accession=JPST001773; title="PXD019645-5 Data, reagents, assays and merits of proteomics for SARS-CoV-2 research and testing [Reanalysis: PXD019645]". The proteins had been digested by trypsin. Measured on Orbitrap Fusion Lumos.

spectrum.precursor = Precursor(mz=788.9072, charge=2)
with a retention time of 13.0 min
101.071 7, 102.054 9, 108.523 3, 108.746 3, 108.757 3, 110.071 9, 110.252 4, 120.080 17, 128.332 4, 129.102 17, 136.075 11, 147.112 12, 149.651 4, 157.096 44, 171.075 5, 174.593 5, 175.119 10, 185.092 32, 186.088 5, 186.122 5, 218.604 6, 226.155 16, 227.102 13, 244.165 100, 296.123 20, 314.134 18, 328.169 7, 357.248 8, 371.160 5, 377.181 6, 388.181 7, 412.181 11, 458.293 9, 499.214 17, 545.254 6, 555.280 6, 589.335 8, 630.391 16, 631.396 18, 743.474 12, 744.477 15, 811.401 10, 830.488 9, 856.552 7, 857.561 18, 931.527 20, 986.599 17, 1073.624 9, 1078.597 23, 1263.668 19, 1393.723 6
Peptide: SPEGQFTQLMTLPK (confidence 0.99)
Precursor error: +2.0 ppm
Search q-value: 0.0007
Neutral mass: 1575.800 Da
Residues whose order the peaks leave open: S1-P2, Q8-L9
Peak identities: [(244.165, "y2"), (157.096, "a2"), (185.092, "b2"), (1078.597, "y9"), (931.527, "y8"), (296.123, "b3-H2O"), (1263.668, "y11"), (314.134, "b3"), (129.102, "y1-H2O"), (499.214, "b5"), (120.080, "F immonium"), (226.155, "y2-H2O"), (227.102, "internal-PE"), (147.112, "y1"), (412.181, "internal-PEGQ"), (102.054, "E immonium"), (458.293, "y4"), (830.488, "y7"), (589.335, "y5"), (357.248, "y3"), (101.071, "Q immonium"), (377.181, "internal-QFT"), (186.088, "internal-GQ"), (371.160, "b4")]